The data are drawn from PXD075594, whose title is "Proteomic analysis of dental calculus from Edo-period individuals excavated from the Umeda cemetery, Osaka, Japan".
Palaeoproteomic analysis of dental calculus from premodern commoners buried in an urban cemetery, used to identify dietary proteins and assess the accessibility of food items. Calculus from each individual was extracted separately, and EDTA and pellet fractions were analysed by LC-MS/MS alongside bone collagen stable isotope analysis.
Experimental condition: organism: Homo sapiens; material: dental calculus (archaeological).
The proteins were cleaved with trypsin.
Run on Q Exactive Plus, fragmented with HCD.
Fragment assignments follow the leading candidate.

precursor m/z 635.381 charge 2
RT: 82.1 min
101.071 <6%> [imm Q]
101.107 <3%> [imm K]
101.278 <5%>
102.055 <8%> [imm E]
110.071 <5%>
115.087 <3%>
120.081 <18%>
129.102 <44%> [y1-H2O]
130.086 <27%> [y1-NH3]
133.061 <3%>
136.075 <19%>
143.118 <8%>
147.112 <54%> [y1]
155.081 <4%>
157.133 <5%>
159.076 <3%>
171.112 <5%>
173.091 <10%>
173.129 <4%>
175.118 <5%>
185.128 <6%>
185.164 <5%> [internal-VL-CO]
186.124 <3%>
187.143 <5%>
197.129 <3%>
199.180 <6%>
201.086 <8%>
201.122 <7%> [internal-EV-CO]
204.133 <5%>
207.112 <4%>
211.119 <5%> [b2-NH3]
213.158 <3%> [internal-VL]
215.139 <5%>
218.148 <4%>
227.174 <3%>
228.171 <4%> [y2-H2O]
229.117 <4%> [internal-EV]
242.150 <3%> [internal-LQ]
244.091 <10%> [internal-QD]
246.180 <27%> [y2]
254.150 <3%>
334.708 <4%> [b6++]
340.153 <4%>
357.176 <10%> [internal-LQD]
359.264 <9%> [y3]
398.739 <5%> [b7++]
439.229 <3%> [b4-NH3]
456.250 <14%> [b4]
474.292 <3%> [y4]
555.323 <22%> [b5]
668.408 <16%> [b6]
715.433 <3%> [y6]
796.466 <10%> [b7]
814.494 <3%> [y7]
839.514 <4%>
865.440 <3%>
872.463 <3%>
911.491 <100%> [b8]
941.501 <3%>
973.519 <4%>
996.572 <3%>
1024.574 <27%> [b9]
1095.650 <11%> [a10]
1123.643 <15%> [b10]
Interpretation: AREVVLQDIVK (confidence 99%)
Mods: none | Molecular formula: C56H100N16O17 | Bonds covered: 7 of 10